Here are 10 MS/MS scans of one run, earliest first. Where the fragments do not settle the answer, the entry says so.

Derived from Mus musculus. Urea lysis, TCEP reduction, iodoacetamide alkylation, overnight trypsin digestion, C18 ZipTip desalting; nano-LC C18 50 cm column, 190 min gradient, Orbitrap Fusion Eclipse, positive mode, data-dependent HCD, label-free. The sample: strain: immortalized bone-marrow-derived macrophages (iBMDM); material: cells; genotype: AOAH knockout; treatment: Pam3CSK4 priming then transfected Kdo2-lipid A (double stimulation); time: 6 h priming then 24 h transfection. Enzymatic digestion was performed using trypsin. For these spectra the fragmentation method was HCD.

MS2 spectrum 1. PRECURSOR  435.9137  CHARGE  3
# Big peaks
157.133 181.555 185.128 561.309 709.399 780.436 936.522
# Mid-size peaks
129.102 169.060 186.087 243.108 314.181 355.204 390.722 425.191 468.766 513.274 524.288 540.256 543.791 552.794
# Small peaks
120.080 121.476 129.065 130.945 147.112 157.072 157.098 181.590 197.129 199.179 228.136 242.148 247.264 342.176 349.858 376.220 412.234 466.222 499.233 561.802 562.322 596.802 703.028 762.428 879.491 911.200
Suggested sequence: ALGQGVAPVHTQK (0.99)
Precursor error: -0.6 ppm; Explained intensity: 73%; Organism: Mus musculus
Annotated peaks: 129.102: y1-H2O, 147.112: y1, 157.098: int. GV, 157.133: a2, 185.128: b2, 186.087: int. GQ, 197.129: int. PV, 228.136: int. GVA, 242.148: b3, 243.108: int. GQG, 342.176: int. GQGV, 355.204: y6++, 376.220: y3, 390.722: y7++, 412.234: y12+++, 468.766: y9++, 513.274: y4, 524.288: y10-NH3++, 552.794: y11-NH3++, 561.309: y11++, 709.399: y6, 762.428: y7-H2O, 780.436: y7, 879.491: y8, 936.522: y9

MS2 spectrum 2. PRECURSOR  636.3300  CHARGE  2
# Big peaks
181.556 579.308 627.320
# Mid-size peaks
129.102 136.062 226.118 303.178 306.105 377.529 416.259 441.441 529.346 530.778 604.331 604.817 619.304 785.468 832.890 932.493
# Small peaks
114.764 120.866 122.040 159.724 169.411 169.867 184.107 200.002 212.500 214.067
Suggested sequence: NPQM[+15.9949]QQLIQR (0.99)
Precursor error: +0.2 ppm; Explained intensity: 55%
Annotated peaks: 184.107: a2, 226.118: int. PQ, 303.178: y2, 416.259: y3, 529.346: y4, 530.778: y8++, 579.308: y9++, 604.331: p-CH4SO++, 627.320: p-H2O++, 785.468: y6, 932.493: y7

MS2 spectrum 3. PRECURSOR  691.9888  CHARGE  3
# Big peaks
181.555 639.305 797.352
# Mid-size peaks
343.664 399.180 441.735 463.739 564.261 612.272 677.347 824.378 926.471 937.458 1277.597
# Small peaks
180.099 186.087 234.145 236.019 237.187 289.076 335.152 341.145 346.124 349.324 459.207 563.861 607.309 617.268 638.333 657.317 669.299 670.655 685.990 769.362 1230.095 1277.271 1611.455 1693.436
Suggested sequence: NRDPEGQPGGELM[+15.9949]LGGTDSK (0.90)
Precursor error: +0.6 ppm; Explained intensity: 66%
Annotated peaks: 186.087: int. GQ, 234.145: y2, 335.152: b6++, 341.145: int. PGGE, 399.180: b7++, 564.261: y6, 607.309: y13-CH4SO++, 612.272: b5, 617.268: b12-NH3++, 639.305: y13++, 669.299: b6, 670.655: p-CH4SO+++, 677.347: y7, 685.990: p-H2O+++, 769.362: a7, 797.352: b7, 824.378: y8, 937.458: y9, 1277.597: y13

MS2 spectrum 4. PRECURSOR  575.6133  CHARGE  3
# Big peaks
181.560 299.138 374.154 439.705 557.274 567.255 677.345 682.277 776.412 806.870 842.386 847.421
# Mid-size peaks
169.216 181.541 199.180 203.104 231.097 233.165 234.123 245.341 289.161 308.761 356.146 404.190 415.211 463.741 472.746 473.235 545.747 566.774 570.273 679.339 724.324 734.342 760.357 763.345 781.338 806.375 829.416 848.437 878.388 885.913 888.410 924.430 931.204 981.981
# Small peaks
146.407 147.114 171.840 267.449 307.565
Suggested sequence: IFQK[+57.0215]GESPVDYDGGR (0.45); else IFQKGE[+57.0215]SPVDYDGGR (0.20); else [+57.0215]-IFQKGESPVDYDGGR (0.05)
Annotated peaks (first sequence): 233.165: a2, 289.161: y3, 404.190: y4, 415.211: b7-H2O++, 439.705: y8++, 463.741: b8-H2O++, 472.746: b8++, 567.255: y5, 682.277: y6, 724.324: y13-NH3++, 763.345: y7-H2O, 781.338: y7, 806.375: y14++, 829.416: b7-H2O, 847.421: b7, 878.388: y8

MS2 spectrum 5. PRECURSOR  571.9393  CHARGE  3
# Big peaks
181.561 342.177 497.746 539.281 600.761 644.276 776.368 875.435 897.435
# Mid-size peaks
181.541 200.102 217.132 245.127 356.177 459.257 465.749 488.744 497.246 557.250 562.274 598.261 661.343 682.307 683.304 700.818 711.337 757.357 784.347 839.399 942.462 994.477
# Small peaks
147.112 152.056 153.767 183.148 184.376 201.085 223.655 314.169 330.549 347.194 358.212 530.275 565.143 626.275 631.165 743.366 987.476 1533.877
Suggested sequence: EALLSSAVDH[+57.0215]GSDEAR (0.15); else EALLSSAVDHGSDE[+57.0215]AR (0.10); else EALLSSAVDHGSD[+57.0215]EAR (0.05); else EALLSSAVD[+57.0215]HGSDEAR (0.05)
Annotated peaks (first sequence): 201.085: b2, 314.169: b3, 557.250: y10++, 600.761: y11++, 644.276: y12++, 700.818: y13++, 757.357: y14++

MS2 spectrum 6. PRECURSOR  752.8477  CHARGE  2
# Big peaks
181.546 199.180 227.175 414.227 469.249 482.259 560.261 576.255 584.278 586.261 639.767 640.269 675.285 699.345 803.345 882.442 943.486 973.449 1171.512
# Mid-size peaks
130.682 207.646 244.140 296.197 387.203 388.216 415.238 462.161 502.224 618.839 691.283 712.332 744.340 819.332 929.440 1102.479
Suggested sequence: no reliable match

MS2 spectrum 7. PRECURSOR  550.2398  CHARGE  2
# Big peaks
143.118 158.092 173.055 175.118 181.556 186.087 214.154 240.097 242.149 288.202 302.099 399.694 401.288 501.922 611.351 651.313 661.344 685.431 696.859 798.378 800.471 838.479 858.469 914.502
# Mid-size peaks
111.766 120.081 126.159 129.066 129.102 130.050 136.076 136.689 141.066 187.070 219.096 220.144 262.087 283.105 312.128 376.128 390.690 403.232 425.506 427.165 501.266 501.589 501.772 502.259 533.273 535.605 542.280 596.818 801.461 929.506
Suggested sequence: DGEFTM[+15.9949]DLR (0.99)
Precursor error: -0.1 ppm; Explained intensity: 27%; Organism: Mus musculus
Annotated peaks: 120.081: imm F, 158.092: y1-NH3, 173.055: b2, 175.118: y1, 288.202: y2, 302.099: b3, 390.690: y6-H2O++, 399.694: y6++, 403.232: y3, 651.313: y5, 798.378: y6

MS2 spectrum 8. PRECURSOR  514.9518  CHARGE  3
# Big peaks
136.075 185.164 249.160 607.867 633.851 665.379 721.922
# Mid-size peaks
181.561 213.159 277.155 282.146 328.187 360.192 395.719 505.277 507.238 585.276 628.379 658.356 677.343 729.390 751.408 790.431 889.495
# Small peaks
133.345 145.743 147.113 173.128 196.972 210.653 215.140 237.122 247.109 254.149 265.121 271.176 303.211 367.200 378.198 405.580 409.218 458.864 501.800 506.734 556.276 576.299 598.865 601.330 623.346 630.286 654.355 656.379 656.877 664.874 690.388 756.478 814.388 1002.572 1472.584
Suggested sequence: YLYTLVITDK[+57.0215]EK (0.40); else YLYTLVITD[+57.0215]KEK (0.15); else YLYTLVITDKE[+57.0215]K (0.15)
Annotated peaks (first sequence): 136.075: imm Y, 147.113: y1, 249.160: a2, 277.155: b2, 395.719: y6++, 501.800: y8++, 576.299: y4, 633.851: y10++, 654.355: b5, 677.343: y5, 690.388: y11++, 790.431: y6, 889.495: y7, 1002.572: y8

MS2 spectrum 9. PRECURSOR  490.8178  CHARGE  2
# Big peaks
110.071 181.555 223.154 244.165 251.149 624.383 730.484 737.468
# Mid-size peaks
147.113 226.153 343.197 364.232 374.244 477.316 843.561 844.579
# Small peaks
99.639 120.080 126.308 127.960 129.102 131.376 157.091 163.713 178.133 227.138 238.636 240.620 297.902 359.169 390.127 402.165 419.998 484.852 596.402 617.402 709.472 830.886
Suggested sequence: HILLFLPK (0.99)
Precursor error: -0.8 ppm; Explained intensity: 72%; Organism: Mus musculus
Annotated peaks: 110.071: imm H, 120.080: imm F, 129.102: y1-H2O, 147.113: y1, 223.154: a2, 226.153: y2-H2O, 227.138: y2-NH3, 244.165: y2, 251.149: b2, 364.232: b3, 374.244: int. LLF, 477.316: b4, 617.402: y5, 624.383: b5, 709.472: a6, 730.484: y6, 737.468: b6, 843.561: y7

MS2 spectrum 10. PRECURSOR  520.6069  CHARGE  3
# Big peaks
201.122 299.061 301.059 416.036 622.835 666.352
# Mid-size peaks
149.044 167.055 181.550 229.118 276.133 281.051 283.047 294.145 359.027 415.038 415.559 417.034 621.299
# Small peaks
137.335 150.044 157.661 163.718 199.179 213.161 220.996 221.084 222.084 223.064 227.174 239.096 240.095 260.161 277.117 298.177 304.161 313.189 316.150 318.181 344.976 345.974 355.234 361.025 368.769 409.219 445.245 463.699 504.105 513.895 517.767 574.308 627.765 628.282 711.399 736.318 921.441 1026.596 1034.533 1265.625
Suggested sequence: DISPLLK[+57.0215]DPDSFR (0.70)
Annotated peaks: 201.122: a2, 229.118: b2, 298.177: int. ISP, 316.150: b3, 409.219: y3, 415.559: y10+++, 517.767: y8++, 574.308: y9++, 621.299: y5, 622.835: y10++, 666.352: y11++, 736.318: y6, 921.441: y7, 1034.533: y8